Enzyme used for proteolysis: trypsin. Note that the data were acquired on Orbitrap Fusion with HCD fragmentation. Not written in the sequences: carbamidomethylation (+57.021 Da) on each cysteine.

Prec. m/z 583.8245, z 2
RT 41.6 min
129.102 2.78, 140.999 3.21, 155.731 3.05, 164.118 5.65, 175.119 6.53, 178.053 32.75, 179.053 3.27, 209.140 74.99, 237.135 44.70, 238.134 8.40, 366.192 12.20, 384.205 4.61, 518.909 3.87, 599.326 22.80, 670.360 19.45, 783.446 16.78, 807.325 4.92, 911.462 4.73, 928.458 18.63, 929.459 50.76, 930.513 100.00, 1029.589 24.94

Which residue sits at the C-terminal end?
Arginine, R.

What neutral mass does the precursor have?
The neutral mass is 1165.634 Da, from (m/z − 1.00728) × 2.

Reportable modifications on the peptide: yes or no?
No, there is none to report.

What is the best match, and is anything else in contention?
* HVFLAPQQAR (99%)

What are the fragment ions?
175.119	y1
599.326	y5
670.360	y6
783.446	y7
930.513	y8
1029.589	y9
237.135	b2
384.205	b3
366.192	b3-18
209.140	a2

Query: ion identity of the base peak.
m/z 930.513 is labelled y8, which refers to the last 8 residues (FLAPQQAR), charge 1+.